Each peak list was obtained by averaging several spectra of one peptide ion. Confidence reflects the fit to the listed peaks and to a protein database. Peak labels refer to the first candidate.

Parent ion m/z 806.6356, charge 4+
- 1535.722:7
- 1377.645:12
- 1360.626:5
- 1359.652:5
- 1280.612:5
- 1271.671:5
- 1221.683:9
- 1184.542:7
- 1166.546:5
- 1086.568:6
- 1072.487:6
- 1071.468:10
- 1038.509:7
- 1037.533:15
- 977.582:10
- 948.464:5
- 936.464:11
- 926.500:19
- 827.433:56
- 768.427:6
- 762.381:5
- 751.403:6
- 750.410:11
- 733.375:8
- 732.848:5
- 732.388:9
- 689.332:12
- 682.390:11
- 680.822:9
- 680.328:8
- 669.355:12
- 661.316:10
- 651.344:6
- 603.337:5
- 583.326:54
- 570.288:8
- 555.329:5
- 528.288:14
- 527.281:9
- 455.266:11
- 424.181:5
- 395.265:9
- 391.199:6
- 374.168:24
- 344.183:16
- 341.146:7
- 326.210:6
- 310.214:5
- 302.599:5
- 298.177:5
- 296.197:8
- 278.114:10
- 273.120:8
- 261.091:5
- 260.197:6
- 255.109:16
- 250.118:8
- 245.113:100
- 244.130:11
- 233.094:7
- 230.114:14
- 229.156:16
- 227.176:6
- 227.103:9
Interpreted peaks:
260.197: y2
341.146: internal-PDQ
603.337: y5
661.316: b6-H2O
680.328: y12-H2O^2
680.822: y12-NH3^2
689.332: y12^2
732.388: y6-H2O
732.848: y13^2
733.375: y6-NH3
750.410: y6
751.403: y6+i
936.464: y8
1037.533: y9
1071.468: b9
1072.487: b9+i
1166.546: b10-H2O
1184.542: b10
1280.612: y11
1359.652: y12-H2O
1360.626: y12-NH3
1377.645: y12
1535.722: y14
Interpretation: TIYDSVYNDLIN(+0.98)YLASPDQTEGFDDLIK
Assignment confidence: strong, 90%
Modified residues: deamidation on N12
Formula: C145H215N31O52
Matched intensity: 25%
From protein: RNA polymerase-associated protein RapA (rapA, P60240)
Residues: 641-668
Residues whose order the peaks leave open: T1-D9, I11-L14, D18-Q19, E21-G22, D24-L26, I27-K28

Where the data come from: Origin (species): Escherichia coli. The method of fragmentation was HCD.